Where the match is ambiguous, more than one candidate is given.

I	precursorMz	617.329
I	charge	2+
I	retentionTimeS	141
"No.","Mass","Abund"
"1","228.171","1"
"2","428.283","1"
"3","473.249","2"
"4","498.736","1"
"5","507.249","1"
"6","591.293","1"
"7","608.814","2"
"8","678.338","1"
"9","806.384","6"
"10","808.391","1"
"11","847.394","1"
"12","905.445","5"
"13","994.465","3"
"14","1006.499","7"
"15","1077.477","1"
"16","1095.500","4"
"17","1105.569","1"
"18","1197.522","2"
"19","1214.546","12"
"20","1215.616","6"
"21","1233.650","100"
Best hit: KVTVQTATEEK
Estimated confidence: almost certain
PTMs: none; Bond coverage: 5 of 10; Source protein: FAD/NAD(P)-binding domain-containing protein (PDIGIT_LOCUS12401, A0A9W4UP32); Location: 101-111; Organism: Periconia digitata
Peak assignments: 678.34 is y6 | 806.38 is y7 | 905.45 is y8 | 1006.50 is y9 | 1105.57 is y10 | 228.17 is b2 | 428.28 is b4 | 608.81 is precursor-NH3^2

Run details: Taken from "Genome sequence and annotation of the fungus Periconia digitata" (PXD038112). Taxon: Periconia digitata. Recorded for this sample: strain: Y3 (CNCM I-4278); material: mycelium. Digest: trypsin. Data acquired on timsTOF Pro.